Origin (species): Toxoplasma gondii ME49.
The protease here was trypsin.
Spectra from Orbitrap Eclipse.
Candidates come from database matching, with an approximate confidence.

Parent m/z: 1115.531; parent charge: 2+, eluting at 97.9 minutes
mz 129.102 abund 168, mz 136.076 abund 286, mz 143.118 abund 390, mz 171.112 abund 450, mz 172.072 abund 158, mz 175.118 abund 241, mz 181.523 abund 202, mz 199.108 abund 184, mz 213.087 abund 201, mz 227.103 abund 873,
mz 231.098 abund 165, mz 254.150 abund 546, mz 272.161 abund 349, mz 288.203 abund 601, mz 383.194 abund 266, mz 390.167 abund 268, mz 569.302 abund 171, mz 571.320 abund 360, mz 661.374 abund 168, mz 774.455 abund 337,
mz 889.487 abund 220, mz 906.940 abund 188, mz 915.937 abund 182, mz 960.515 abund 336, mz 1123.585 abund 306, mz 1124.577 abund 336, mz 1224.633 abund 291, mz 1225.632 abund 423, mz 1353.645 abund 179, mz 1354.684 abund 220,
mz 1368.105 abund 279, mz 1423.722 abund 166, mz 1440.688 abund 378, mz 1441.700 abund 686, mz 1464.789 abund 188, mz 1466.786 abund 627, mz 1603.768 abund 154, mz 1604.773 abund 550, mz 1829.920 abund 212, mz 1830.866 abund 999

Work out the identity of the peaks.
661.37 = y5; 774.46 = y6 +L; 889.49 = y7 +D; 960.52 = y8 +A; 1123.59 = y9 +Y; 1224.63 = y10 +T; 1440.69 = y12 +SE; 1603.77 = y13 +Y; 171.11 = b2 +AV; 272.16 = b3 +T; 129.10 = y1-H2O; 254.15 = b3-H2O; 383.19 = b4-H2O; 143.12 = a2; 390.17 = PEY internal; 136.08 = imm Y; 1225.63 = y10 13C

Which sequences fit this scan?
AVTEPEYSETYADLC(+57.02)QLLK (99%)

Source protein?
MIF4G domain-containing protein (TGME49_254940, S8GIF7), residues 3172 to 3190.

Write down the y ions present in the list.
y5, y6, y7, y8, y9, y10, y12 and y13.